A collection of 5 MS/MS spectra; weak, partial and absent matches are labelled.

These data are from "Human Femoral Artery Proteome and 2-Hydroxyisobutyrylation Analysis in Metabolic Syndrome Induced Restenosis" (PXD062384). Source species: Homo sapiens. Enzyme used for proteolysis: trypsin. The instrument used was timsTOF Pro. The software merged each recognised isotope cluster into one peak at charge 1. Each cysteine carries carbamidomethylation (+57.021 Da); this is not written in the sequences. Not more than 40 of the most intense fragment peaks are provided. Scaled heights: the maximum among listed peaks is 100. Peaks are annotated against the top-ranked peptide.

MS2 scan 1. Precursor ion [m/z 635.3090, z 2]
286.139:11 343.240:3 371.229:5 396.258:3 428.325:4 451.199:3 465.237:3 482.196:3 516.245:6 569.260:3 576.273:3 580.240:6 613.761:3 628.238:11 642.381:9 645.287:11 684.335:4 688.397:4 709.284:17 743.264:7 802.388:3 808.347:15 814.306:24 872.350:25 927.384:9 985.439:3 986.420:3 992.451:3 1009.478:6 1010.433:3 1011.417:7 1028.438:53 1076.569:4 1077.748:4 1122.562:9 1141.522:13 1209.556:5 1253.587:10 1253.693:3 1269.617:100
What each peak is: -
Sequence: no reliable match

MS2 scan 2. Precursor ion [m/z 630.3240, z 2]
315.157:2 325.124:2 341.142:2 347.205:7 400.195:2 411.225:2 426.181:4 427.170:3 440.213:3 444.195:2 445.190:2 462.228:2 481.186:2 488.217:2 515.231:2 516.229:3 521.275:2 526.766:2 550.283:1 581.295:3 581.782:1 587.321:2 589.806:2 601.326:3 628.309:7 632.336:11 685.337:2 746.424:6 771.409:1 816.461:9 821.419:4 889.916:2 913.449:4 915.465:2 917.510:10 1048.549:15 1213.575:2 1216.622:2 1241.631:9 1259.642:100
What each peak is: y3 = 347.21, b4-H2O = 426.18, b4-NH3 = 427.17, b4 = 444.20, y4 = 462.23, b5 = 515.23, b6 = 628.31, y6 = 632.34, b7 = 685.34, y8 = 816.46, b9 = 913.45, y9 = 917.51, y10 = 1048.55, precursor = 1259.64
Sequence: QT[Dehydrated]MTALGIDTAR
Chance of being right: 90%
Alternative assignments: none

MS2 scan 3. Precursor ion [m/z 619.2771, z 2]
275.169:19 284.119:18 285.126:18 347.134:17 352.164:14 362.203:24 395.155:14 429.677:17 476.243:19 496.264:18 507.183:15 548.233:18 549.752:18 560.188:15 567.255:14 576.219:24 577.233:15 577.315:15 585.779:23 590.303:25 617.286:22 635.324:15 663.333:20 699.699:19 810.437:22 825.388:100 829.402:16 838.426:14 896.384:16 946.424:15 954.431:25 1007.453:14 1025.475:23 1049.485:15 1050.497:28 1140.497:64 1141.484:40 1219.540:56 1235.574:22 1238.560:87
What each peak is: y2 = 275.17, b3 = 284.12, y3 = 362.20, b4-H2O = 395.16, y4 = 476.24, a5 = 548.23, b5 = 576.22, y6 = 825.39, y7 = 954.43, y8-H2O = 1007.45, y8 = 1025.48, y9 = 1140.50
Sequence: PDAEYWNSQK
Chance of being right: 99%
Alternative assignments: none

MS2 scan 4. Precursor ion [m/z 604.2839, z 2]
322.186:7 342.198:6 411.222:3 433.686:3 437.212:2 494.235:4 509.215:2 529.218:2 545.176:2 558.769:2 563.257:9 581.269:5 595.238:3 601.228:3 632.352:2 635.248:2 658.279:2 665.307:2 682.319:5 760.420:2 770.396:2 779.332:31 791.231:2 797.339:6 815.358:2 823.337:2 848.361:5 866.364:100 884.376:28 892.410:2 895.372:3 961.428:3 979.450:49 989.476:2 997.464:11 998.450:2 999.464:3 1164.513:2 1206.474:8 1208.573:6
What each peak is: y2 = 322.19, b3 = 342.20, b4 = 411.22, y8 2+ = 433.69, y3 = 437.21, y4 = 494.24, y5-H2O = 563.26, y5 = 581.27, y6 = 682.32, y7-H2O = 779.33, y7 = 797.34, y8-H2O = 848.36, y8 = 866.36, y9-H2O = 961.43, y9 = 979.45
Sequence: DIIS[Dehydrated]DTSGDFR
Chance of being right: 50%
Alternative assignments: DIISD[Dehydrated]TSGDFR 40%
The peaks do not settle the modification site.

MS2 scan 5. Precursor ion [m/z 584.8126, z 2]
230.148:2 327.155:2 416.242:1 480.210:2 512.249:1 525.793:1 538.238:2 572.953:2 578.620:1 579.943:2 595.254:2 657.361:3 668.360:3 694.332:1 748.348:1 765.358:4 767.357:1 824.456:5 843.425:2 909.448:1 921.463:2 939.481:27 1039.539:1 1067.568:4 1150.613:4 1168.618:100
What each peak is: b2 = 230.15, y6 = 668.36, y8 = 824.46, y9-H2O = 921.46, y9 = 939.48, y10 = 1067.57, precursor = 1168.62
Sequence: TKDGVVEITGK with a sodium ion in place of a proton (+21.982 Da); the site is not settled
Chance of being right: 40%
Alternative assignments: none